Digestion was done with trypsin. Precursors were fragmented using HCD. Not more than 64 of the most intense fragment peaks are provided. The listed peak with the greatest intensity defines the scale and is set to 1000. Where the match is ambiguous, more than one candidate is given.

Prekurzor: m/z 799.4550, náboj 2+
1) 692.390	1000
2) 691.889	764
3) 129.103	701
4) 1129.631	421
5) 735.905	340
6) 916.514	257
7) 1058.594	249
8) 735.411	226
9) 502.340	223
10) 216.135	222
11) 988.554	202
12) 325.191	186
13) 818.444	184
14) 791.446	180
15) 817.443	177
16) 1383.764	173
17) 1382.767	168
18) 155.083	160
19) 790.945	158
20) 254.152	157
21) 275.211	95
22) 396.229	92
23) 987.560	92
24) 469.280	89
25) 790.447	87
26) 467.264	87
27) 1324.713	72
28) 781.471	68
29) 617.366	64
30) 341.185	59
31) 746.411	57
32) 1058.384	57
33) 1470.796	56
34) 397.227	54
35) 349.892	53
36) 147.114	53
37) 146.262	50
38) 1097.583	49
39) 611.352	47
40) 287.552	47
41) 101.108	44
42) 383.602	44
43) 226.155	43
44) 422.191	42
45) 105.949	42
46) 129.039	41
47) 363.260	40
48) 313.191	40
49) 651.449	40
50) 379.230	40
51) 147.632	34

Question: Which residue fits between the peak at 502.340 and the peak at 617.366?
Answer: Peak-to-peak difference 115.026; matches aspartate (D), residue mass 115.027.

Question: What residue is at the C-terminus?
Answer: Lysine, written K.

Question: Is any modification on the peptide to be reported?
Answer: No, there is none to report.

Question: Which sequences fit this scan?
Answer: KSPGVAAAVAEDGGLKK
Conf.: confident
Competing matches: -

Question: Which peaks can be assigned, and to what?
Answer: 101.11 a1, 129.10 y1-18, 147.11 y1, 155.08 PG internal, 216.14 b2, 254.15 PGV internal, 275.21 y2, 313.19 b3, 325.19 PGVA internal, 341.19 SPGV internal, 396.23 PGVAA internal, 467.26 PGVAAA internal, 469.28 b5, 502.34 y5, 611.35 b7, 617.37 y6, 691.89 y15^2, 692.39 y15^2 isotope, 735.41 y16^2, 746.41 y7, 781.47 b9, 790.45 precursor-18^2, 790.95 precursor-17^2, 791.45 precursor-17^2 isotope, 817.44 y8, 818.44 y8 isotope, 916.51 y9, 987.56 y10, 1058.59 y11, 1129.63 y12, 1382.77 y15, 1383.76 y15 isotope

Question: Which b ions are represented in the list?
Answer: b2, b3, b5, b7 and b9.

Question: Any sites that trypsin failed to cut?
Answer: 2; cleavage was missed after K1 and K16.

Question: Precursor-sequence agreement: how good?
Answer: The calculated m/z is 799.4490, so the error is +7.5 ppm.